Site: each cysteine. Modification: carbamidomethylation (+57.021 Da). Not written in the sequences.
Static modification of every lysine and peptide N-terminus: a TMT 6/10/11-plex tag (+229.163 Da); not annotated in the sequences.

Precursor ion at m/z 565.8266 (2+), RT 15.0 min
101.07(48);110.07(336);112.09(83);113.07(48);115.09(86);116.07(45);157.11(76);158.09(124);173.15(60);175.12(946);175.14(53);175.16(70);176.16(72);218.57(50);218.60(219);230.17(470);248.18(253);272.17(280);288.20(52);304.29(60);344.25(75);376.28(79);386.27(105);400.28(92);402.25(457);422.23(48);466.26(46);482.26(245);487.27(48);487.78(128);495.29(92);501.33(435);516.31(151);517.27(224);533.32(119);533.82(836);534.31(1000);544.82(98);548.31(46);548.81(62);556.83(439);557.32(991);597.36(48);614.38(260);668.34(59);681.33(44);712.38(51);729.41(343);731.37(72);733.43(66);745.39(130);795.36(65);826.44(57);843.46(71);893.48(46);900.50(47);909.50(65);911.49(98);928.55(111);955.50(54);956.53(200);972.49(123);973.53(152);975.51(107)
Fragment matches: y1 = 175.12, y2 = 288.20, y3 = 402.25, y4 = 517.27, y6 = 745.39, b1 = 386.27, b3 = 614.38, b4 = 729.41, b5 = 843.46, b5++ = 422.23, b6 = 956.53, y1-H2O = 157.11, y1-NH3 = 158.09, b3-NH3 = 597.36, b4-NH3 = 712.38, b5-NH3 = 826.44, a6 = 928.55, precursor-H2O++ = 556.83, precursor-NH3++ = 557.32, imm. R-NH3 = 112.09, cleaved tag = 230.17
Leading candidate: RLDDNIR, probability 95%
Mods: only the fixed ones; Chemical formula: C44[13C]4H84N15[15N]O15; Share of listed intensity explained: 46%; Backbone bonds with an ion: 5 of 6; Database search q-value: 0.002; Measured neutral mass: 1129.639 Da

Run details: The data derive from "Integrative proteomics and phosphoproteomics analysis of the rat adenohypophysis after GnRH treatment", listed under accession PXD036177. In terms of species, the sample is from Rattus norvegicus. Recorded for this sample: material: adenohypophysis; multiplexed conditions: negative control and GnRH (gonadorelin) treated. The sample was digested using trypsin. The fragmentation method was HCD, and the measurements were made on Q Exactive HF.